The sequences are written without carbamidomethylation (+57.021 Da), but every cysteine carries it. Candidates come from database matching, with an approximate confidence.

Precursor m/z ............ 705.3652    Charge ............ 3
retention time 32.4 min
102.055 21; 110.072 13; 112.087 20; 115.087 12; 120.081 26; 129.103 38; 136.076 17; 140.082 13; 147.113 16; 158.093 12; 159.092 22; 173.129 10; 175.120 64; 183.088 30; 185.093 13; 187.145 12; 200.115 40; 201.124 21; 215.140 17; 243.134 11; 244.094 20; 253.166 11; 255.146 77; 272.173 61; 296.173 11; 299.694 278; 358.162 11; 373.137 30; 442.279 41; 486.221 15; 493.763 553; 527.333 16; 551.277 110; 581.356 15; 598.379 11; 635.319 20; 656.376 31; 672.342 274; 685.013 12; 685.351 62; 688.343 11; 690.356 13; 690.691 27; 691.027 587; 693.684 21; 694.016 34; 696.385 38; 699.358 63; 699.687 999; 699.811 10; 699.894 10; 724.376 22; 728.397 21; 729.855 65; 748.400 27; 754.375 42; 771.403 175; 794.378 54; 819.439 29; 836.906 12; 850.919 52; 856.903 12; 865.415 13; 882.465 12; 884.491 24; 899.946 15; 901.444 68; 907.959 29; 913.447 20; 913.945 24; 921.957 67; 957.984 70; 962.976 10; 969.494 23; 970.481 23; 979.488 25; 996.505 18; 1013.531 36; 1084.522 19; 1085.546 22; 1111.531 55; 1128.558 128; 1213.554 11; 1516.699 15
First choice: [Carbamyl]-RLTLEDLEDSWDRGIPR (confidence 0.99)
Modified residues: carbamylation on the N-terminus
Elemental formula: C90H144N28O31
Calculated mass: 2113.0552 Da
Precursor mass error: +8.8 ppm
Explained intensity: 75%
Source protein: Pre-mRNA-processing-splicing factor 8 (PRPF8, Q6P2Q9)
Residues: 1402-1418
Neutral mass: 2113.074 Da
Assigned peaks:
102.055: immonium E
112.087: immonium R-NH3
158.093: y1-NH3
159.092: immonium W
175.120: y1
187.145: int(LT-CO)
200.115: b1
215.140: int(LT)
243.134: int(LE)
255.146: y2-NH3
272.173: y2
296.173: b2-NH3
299.694: y5^2+
358.162: int(LED)
442.279: y4
493.763: y8^2+
527.333: b4
551.277: y9^2+
581.356: y5-NH3
598.379: y5
656.376: b5
672.342: y11^2+
696.385: y6-NH3
699.358: precursor-H2O^3+
699.687: precursor-NH3^3+
729.855: y12^2+
754.375: b6-NH3
771.403: b6
794.378: y13^2+
836.906: b13^2+
850.919: y14^2+
856.903: b14-NH3^2+
865.415: b14^2+
882.465: y7-NH3
884.491: b7
901.444: y15^2+
913.447: b15-NH3^2+
913.945: b15-NH3^2+ isotope
921.957: b15^2+
957.984: y16^2+
969.494: y8-NH3
970.481: b16^2+
996.505: b8-NH3
1013.531: b8
1084.522: y9-NH3
1111.531: b9-NH3
1128.558: b9
1213.554: y10-NH3
1516.699: b12

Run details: The sample derives from Homo sapiens. Experimental condition: clinical group: histologically normal; time: fetal; material: ovary; extract: basic reversed-phase peptide fractionation; method: basic reversed-phase fractionation, LTQ Orbitrap Velos; fraction: 11. Enzyme used for proteolysis: trypsin. Fragmentation by HCD.